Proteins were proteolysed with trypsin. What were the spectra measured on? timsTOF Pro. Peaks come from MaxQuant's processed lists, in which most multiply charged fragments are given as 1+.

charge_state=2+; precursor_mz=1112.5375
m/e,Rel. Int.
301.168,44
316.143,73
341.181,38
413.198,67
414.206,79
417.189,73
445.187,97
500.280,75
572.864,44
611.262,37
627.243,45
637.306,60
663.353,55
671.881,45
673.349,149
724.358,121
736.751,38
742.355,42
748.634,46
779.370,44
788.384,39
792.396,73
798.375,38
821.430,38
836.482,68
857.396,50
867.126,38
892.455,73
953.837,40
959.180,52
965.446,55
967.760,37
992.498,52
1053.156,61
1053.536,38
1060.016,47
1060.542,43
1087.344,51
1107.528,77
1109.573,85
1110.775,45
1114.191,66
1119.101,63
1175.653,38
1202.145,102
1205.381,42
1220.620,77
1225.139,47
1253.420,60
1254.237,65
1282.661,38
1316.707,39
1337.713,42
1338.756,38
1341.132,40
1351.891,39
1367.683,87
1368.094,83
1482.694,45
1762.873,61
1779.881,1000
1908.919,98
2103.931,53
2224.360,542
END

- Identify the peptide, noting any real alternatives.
  SDLEPSLDFLDSLEYDIPR
ID confidence: almost certain

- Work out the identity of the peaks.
  445.187 b4, 500.280 y4, 611.262 b6-H2O, 663.353 y5, 724.358 b7-H2O, 742.355 b7, 792.396 y6, 857.396 b8, 992.498 y8, 1060.016 y18-H2O(2+), 1107.528 y9, 1220.620 y10, 1367.683 y11, 1482.694 y12, 1762.873 y15-NH3, 1779.881 y15, 1908.919 y16